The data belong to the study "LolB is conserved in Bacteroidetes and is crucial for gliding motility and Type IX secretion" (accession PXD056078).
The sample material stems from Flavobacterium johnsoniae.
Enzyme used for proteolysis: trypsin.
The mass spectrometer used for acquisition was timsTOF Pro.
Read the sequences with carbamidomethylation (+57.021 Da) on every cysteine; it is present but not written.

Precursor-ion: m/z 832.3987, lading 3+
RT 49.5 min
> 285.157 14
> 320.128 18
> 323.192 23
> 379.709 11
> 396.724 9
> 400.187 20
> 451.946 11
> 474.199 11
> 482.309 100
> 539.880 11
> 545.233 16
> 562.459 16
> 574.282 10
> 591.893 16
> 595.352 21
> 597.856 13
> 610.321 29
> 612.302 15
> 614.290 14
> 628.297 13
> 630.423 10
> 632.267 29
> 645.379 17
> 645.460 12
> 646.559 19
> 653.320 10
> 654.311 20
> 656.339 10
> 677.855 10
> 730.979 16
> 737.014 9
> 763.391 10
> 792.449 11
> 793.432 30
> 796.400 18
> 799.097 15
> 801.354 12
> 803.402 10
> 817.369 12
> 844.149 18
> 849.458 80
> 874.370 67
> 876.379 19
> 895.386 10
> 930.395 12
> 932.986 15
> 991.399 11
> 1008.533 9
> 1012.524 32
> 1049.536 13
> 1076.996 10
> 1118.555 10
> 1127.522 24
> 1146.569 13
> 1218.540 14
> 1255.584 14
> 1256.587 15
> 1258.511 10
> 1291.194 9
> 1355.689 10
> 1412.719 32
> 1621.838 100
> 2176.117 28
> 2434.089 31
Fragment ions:
m/z 482.309: y4
m/z 645.379: y5 +Y
m/z 323.192: y5(2+)
m/z 792.449: y6 +F
m/z 396.724: y6(2+)
m/z 849.458: y7 +G
m/z 1012.524: y8 +Y
m/z 677.855: y12(2+)
m/z 1621.838: y15 +PIG
m/z 2176.117: y22
m/z 320.128: b3 +GFD
m/z 474.199: b5 +PG
m/z 545.233: b6 +A
m/z 632.267: b7 +S
m/z 874.370: b10 +NGA
m/z 1255.584: b15
m/z 612.302: y10-NH3(2+)
m/z 285.157: int IGGG
m/z 1256.587: b15 iso1
Best candidate: GFDPGASNGAPIGGGIDYGFYPIPR
ID confidence: 0.99
Elemental formula: C115H163N29O34 | Mass error: -7.0 ppm | Bond coverage: 12 of 24 | Protein: SusC-like TonB-dependent receptor (Fjoh_2431, A5FH56) | Residues: 977-1001 | Taxon: Flavobacterium johnsoniae | Residues whose order the peaks leave open: G1-D3, P4-G5, N8-A10, P11-G13, I16-D17, P22-R25